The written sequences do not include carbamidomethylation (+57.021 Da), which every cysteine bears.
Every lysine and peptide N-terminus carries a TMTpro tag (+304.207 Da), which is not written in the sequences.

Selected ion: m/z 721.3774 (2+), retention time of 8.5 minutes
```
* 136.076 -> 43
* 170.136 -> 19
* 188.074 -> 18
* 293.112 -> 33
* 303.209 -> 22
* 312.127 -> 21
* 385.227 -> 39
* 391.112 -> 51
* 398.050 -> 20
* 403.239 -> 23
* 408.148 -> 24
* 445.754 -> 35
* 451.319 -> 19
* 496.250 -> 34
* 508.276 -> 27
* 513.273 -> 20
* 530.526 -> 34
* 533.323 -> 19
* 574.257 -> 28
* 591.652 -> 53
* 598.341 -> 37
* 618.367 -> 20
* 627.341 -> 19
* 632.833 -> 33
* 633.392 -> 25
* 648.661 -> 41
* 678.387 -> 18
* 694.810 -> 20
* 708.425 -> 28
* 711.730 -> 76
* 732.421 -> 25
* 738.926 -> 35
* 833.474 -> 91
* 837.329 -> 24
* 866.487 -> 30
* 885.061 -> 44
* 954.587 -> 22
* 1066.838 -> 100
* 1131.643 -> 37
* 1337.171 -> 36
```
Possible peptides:
1. AGGIETIANEY (confidence 0.35)
Peak annotations: b5 = 732.42, b6 = 833.47, b9 = 1131.64, y2-H2O = 293.11, y3-NH3 = 408.15, imm Y = 136.08

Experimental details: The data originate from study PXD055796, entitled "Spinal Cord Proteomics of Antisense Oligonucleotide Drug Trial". The sample analysed here came from Homo sapiens. Sample conditions: run type: fraction series; material: spinal cord tissue; extract: high-pH reversed-phase peptide fraction; fraction: 49. Protease: trypsin. Instrument: Orbitrap Astral (fragmentation by HCD).